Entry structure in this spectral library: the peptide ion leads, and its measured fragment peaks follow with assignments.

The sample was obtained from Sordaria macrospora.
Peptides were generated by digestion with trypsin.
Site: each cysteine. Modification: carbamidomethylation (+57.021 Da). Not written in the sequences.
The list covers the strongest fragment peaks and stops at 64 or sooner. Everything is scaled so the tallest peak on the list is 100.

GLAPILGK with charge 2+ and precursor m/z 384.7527
72.0812(18) 74.0604(3) 84.0812(5)[immonium K-NH3] 86.0968(50)[immonium L/I] 104.0531(18) 110.0712(3)
111.0921(7) 112.0868(1) 120.0811(8) 129.1021(9)[y1-H2O+] 130.0655(1) 130.0865(4)[y1-NH3+]
136.0760(3) 139.1234(12) 141.1020(4)[int(AP-CO)] 143.1181(100)[a2+] 147.1127(8)[y1+] 155.1179(12)
157.1338(2) 158.0916(1) 169.0972(5)[int(AP)] 170.0601(4) 171.1129(71)[b2+] 175.1192(9)
183.1491(12)[int(PI-CO)] 187.0871(1) 187.1445(1) 197.1283(6) 198.2040(3) 203.1212(8)
204.1353(13)[y2+] 211.1438(16)[int(PI)] 214.0860(1) 231.1152(1) 242.1492(7)[b3+] 254.1871(1)
260.1961(1) 264.1812(26)[y5++] 282.1814(9)[int(LAP)] 290.1324(4) 293.1817(1) 299.2100(1)[y3-H2O+]
299.7007(4)[y6++] 317.1745(2) 317.2180(34)[y3+] 318.1288(1) 322.1873(7) 324.2286(8)[int(PIL)]
367.2692(2) 371.2403(4) 375.2308(3) 381.2497(2)[int(PILG)] 395.2639(6)[int(LAPI)] 399.2606(1)
430.3039(8)[y4+] 451.2286(6) 488.3121(1) 527.3549(38)[y5+] 537.2798(6) 580.3774(2)
598.3940(18)[y6+] 637.3066(4) 669.3137(2) 1075.5522(11)
Confidence: secure